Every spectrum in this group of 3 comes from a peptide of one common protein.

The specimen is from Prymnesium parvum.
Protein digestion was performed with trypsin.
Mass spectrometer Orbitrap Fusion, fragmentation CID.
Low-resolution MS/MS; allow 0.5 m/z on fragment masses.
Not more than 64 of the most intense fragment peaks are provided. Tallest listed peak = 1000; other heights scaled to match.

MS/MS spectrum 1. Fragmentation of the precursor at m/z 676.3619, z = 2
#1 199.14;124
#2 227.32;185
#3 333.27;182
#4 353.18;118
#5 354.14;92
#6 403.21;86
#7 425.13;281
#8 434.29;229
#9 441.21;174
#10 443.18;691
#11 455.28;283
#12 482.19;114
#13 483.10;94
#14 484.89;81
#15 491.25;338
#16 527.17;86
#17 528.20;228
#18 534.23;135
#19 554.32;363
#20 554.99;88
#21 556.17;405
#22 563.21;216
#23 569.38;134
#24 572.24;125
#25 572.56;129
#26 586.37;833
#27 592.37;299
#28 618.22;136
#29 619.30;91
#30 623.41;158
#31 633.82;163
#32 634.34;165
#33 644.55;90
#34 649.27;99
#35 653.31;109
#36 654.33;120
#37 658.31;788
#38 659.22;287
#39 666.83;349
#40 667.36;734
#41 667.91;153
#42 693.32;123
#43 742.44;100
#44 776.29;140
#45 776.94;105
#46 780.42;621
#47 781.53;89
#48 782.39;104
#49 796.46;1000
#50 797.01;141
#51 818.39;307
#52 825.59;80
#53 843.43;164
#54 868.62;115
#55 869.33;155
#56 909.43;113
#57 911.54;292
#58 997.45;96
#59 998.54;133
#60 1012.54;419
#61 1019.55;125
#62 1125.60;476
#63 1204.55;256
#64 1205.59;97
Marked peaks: 333.27 is y3 +SAR | 434.29 is y4 +T | 491.25 is y5 +G | 592.37 is y6 +T | 693.32 is y7 +T | 780.42 is y8 +S | 911.54 is y9 +M | 1012.54 is y10 +T | 1125.60 is y11 +I | 227.32 is b2 +LI | 441.21 is b4 +IT | 1019.55 is b10 | 742.44 is b7-H2O | 843.43 is b8-H2O | 199.14 is a2 | 554.32 is b5-H2O or y11-H2O(2+) | 667.36 is precursor-H2O(2+) | 781.53 is y8 isotope
Suggested sequence: LIITMSTTGTSAR
Assignment confidence: almost certain, 99%

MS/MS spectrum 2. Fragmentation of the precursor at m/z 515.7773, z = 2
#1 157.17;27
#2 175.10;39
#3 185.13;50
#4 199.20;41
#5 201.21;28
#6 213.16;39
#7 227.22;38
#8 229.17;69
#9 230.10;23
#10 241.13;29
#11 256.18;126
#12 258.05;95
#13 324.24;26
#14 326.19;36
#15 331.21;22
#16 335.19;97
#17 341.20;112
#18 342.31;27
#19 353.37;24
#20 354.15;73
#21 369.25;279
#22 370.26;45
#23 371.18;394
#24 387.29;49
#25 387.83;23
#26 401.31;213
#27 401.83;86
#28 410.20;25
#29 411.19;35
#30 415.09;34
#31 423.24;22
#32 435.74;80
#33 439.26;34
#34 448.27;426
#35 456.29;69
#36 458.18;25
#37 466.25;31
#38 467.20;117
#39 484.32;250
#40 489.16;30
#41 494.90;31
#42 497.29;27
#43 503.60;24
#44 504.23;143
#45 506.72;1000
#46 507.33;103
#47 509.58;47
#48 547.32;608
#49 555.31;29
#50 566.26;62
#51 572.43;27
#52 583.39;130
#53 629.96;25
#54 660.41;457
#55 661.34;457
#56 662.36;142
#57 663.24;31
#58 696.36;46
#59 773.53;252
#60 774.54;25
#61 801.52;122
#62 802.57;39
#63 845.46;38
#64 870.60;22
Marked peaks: 175.10 is y1 +R | 335.19 is y2 +C[+57.0215] | 448.27 is y3 +L | 547.32 is y4 +V | 660.41 is y5 +L | 773.53 is y6 +I | 387.29 is y6(2+) | 870.60 is y7 +P | 435.74 is y7(2+) | 258.05 is b2 +C[+57.0215]P | 371.18 is b3 +I | 484.32 is b4 +L | 583.39 is b5 +V | 696.36 is b6 +L | 157.17 is y1-H2O | 466.25 is b4-H2O | 456.29 is a4 | 506.72 is precursor-H2O(2+) | 774.54 is y6 isotope
Suggested sequence: C[+57.0215]PILVLC[+57.0215]R
Assignment confidence: almost certain, 99%

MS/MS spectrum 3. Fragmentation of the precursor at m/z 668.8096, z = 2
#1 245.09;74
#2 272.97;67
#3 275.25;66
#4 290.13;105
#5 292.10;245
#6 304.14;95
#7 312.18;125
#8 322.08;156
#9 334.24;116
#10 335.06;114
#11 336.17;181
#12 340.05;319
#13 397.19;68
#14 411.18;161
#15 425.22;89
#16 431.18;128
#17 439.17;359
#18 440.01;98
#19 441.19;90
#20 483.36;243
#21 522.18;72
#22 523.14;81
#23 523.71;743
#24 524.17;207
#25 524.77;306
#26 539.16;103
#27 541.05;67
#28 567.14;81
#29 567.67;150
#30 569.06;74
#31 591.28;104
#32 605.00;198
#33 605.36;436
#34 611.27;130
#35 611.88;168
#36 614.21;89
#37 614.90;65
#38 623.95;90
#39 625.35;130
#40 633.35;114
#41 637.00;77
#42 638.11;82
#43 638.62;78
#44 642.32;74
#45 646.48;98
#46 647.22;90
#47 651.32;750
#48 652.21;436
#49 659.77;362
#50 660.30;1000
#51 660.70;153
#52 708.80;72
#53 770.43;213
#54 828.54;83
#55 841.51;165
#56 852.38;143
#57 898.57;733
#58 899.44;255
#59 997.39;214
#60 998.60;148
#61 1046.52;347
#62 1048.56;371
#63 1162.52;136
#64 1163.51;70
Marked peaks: 425.22 is y3 +LHR | 539.16 is y4 +N | 770.43 is y6 +AC[+57.0215] | 841.51 is y7 +A | 898.57 is y8 +G | 997.39 is y9 +V | 611.27 is y11(2+) +SH | 340.05 is b3 +DSH | 439.17 is b4 +V | 567.14 is b6 +GA | 638.11 is b7 +A | 1162.52 is b11 | 522.18 is y4-NH3 | 322.08 is b3-H2O | 411.18 is a4 | 312.18 is y2 or a3 | 660.30 is precursor-H2O(2+) | 440.01 is b4 isotope | 899.44 is y8 isotope | 1163.51 is b11 isotope
Suggested sequence: DSHVGAAC[+57.0215]NLHR
Assignment confidence: almost certain, 99%

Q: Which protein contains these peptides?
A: Pyruvate kinase (AB1Y20_006567, A0AB34IXT3).

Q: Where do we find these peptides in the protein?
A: LIITMSTTGTSAR (435-447), CPILVLCR (456-463), DSHVGAACNLHR (464-475).

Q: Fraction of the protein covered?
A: That is 33 of 1100 residues, so 3%.